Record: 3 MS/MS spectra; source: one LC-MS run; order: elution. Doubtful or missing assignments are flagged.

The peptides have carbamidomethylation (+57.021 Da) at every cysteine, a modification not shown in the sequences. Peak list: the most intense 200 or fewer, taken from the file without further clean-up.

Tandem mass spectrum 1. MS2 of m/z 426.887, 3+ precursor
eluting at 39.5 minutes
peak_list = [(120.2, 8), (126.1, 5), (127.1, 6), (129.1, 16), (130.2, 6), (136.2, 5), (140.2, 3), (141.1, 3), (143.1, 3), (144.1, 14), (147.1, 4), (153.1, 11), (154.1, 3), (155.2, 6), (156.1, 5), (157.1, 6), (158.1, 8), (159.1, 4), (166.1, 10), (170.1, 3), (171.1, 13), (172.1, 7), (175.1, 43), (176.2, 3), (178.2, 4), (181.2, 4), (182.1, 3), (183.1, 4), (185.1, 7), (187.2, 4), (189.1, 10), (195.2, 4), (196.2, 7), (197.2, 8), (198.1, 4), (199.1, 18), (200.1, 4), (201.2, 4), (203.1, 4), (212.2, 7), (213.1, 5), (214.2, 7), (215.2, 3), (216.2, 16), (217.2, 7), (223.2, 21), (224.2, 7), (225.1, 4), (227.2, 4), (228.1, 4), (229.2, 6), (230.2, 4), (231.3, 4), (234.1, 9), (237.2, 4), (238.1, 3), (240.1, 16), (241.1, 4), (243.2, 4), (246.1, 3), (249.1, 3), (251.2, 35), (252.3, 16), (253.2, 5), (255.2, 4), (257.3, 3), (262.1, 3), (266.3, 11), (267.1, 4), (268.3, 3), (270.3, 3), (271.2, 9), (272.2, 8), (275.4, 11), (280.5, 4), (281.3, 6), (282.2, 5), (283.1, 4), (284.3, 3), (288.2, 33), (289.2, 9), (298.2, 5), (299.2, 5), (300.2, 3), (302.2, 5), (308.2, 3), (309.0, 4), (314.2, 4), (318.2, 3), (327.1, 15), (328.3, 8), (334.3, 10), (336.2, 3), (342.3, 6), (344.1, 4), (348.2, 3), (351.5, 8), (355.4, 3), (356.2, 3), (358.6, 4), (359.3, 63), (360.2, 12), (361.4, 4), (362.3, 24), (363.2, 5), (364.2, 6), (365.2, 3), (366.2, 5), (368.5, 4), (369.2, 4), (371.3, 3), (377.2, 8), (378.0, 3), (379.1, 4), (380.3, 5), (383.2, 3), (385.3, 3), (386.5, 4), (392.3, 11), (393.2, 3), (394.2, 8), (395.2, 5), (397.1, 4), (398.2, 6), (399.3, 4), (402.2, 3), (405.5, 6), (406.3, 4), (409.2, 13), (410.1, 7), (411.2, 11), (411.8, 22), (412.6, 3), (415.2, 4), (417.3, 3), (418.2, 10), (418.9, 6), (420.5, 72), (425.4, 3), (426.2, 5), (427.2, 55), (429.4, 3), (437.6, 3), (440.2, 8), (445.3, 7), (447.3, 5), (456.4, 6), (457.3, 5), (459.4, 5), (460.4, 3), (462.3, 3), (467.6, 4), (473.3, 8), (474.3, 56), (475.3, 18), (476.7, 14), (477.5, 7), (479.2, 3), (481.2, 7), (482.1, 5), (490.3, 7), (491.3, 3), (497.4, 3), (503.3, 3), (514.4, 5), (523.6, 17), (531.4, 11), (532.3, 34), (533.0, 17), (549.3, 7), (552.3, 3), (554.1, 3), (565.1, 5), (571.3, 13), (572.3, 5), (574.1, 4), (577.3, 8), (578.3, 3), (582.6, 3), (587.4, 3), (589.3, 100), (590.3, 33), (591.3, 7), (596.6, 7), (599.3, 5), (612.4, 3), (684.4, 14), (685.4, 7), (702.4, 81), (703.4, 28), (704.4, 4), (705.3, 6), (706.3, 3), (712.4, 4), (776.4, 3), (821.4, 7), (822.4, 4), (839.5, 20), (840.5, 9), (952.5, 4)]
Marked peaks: y1 +R = 175.1, y2 +L = 288.2, y3 +A = 359.3, y4 +D = 474.3, y5 +D = 589.3, y6 +L = 702.4, y7 +H = 839.5, y7(2+) = 420.5, y8 +I = 952.5, y8(2+) = 476.7, b2 +D[Dehydrated]T = 199.1, b3 +Q = 327.1, b4 +I = 440.2, b5 +H = 577.3, y2-17 = 271.2, y5-18 = 571.3, y6-18 = 684.4, a2 = 171.1, y3 iso1 = 360.2, y4 iso1 = 475.3, b5 iso1 = 578.3, y5 iso1 = 590.3, y6 iso1 = 703.4, y7 iso1 = 840.5
Best candidate: D[Dehydrated]TQIHLDDALR
ID confidence: less likely
Close rivals: D[Dehydrated]TQLHLDDALR, less likely; D[Dehydrated]TQLHLDDAIR, less likely
Mass alone cannot separate the I and L versions.

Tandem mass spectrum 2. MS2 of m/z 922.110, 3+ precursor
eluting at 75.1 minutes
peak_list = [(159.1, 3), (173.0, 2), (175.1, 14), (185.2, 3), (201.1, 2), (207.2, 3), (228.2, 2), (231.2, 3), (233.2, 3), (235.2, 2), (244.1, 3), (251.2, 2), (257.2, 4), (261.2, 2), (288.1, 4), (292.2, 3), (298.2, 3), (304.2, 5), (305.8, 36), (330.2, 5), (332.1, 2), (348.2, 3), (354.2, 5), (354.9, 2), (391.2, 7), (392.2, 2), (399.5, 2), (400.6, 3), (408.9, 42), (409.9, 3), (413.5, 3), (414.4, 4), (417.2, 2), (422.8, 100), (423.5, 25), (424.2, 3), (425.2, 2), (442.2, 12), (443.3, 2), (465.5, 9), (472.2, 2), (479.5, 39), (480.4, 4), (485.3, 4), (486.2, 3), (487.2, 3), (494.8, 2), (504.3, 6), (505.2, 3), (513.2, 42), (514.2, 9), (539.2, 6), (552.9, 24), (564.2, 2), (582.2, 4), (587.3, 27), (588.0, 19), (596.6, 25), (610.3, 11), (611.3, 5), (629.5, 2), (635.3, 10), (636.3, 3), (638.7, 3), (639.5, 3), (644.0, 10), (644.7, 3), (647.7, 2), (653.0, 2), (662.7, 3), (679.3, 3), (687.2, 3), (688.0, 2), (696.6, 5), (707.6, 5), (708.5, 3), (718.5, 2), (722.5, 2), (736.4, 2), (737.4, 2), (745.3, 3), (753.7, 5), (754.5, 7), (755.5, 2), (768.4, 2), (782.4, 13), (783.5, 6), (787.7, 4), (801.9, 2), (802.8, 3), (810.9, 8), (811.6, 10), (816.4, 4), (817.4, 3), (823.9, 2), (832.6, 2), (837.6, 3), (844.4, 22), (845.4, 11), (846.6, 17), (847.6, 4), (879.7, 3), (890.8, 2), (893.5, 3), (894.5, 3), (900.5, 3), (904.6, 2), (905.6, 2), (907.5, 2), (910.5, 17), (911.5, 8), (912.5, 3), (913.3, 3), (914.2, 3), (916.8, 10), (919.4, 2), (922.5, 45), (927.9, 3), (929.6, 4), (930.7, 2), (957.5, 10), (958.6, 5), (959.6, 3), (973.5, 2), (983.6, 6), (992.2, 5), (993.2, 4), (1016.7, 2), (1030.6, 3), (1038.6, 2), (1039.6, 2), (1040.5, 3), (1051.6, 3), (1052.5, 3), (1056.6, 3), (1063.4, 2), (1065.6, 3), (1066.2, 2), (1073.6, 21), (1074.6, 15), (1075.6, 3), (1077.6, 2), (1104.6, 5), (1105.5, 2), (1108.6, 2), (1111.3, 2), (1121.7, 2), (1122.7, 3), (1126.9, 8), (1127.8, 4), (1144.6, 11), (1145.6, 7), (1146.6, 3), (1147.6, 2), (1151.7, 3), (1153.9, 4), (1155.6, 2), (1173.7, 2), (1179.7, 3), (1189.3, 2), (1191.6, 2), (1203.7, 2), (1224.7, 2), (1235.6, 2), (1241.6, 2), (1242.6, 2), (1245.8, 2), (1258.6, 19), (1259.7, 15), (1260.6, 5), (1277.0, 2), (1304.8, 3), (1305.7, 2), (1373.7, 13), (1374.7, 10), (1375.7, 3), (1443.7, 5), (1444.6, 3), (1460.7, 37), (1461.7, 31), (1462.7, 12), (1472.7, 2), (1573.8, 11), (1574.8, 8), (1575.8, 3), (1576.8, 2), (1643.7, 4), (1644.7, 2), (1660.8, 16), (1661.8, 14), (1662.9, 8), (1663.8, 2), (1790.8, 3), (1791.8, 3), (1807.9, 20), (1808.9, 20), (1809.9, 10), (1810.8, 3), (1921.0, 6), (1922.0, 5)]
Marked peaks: y1 +R = 175.1, y3 +TD = 391.2, y4 +L = 504.3, y5 +M = 635.3, y6 +F = 782.4, y7 +Q = 910.5, y8 +Y = 1073.6, y9 +A = 1144.6, y10 +N = 1258.6, y12 +SD = 1460.7, y13 +I = 1573.8, y14 +S = 1660.8, y15 +F = 1807.9, y16 +I = 1921.0, y19(2+) +PPH = 1126.9, b1 +[Formyl]-R = 185.2, b3 +QE = 442.2, b4 +A = 513.2, b5 +P = 610.3, b5(2+) = 305.8, b7 +PH = 844.4, b7(2+) = 422.8, b8 +I = 957.5, b8(2+) = 479.5, b9 +F = 1104.6, b9(2+) = 552.9, b10 +S = 1191.6, b10(2+) = 596.6, b11 +I = 1304.8, b15(2+) = 846.6, b3-18 = 424.2, b11-18(2+) = 644.0, y11 or b12-18 = 1373.7, y3 iso1 = 392.2, b3 iso1 = 443.3, y4 iso1 = 505.2, b4 iso1 = 514.2, b5 iso1 = 611.3, y5 iso1 = 636.3, y6 iso1 = 783.5, b7 iso1 = 845.4, y7 iso1 = 911.5, b8 iso1 = 958.6, y8 iso1 = 1074.6, b9 iso1 = 1105.5, y9 iso1 = 1145.6, y10 iso1 = 1259.7, b11 iso1 = 1305.7, y12 iso1 = 1461.7, y13 iso1 = 1574.8, y14 iso1 = 1661.8, y15 iso1 = 1808.9, y16 iso1 = 1922.0
Best candidate: [Formyl]-RQEAPPHIFSISDNAYQFMLTDR
ID confidence: more likely than not

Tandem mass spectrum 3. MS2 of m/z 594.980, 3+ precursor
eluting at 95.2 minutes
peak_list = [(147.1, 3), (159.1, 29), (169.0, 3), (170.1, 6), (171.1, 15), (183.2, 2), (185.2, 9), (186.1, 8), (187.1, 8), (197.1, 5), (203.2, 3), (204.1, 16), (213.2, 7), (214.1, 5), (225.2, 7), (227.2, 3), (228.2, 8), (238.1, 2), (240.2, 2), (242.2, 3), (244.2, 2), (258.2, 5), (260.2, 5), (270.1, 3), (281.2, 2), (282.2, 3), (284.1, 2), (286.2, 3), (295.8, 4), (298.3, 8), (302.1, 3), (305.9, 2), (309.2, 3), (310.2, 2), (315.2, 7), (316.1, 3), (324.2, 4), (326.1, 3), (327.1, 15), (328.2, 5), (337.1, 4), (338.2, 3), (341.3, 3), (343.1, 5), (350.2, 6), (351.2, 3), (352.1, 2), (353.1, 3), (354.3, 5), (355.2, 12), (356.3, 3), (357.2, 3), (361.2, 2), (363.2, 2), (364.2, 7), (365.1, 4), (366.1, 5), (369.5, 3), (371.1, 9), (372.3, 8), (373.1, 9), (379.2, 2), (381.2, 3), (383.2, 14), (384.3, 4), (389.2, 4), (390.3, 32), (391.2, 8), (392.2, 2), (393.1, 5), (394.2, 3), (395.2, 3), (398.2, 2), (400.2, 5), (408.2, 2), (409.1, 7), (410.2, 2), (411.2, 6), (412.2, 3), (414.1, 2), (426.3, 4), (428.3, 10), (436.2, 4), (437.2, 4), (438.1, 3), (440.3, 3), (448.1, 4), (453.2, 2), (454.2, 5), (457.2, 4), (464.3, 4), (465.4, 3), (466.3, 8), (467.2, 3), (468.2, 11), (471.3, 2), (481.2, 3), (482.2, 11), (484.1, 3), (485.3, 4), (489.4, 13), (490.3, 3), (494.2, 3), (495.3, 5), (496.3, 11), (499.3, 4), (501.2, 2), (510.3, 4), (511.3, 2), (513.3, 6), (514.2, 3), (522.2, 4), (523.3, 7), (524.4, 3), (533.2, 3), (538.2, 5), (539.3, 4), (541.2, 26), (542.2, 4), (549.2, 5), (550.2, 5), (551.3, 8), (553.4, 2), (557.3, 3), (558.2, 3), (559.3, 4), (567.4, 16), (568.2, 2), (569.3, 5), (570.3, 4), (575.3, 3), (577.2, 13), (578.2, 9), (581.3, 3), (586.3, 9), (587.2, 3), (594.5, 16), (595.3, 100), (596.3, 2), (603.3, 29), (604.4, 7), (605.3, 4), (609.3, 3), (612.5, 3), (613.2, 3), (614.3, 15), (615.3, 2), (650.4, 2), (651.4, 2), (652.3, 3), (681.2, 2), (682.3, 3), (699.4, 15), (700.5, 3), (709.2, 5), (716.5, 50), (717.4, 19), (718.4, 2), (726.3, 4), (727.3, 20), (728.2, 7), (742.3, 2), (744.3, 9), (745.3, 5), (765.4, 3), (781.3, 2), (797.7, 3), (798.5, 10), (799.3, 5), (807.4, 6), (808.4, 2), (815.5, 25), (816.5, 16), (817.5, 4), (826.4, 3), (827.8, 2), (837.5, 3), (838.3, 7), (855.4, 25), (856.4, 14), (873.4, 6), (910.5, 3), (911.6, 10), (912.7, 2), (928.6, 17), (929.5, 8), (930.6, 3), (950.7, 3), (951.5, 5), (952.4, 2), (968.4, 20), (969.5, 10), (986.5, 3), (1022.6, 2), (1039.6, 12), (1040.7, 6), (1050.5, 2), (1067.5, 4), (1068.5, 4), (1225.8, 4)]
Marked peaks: no assignments
Best candidate: no reliable match

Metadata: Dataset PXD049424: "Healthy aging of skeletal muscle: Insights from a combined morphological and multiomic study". The biological material was derived from Homo sapiens. The protease here was trypsin. MS/MS on Orbitrap Fusion Lumos, fragmentation by HCD. Expect fragment mass errors of up to 0.5 m/z.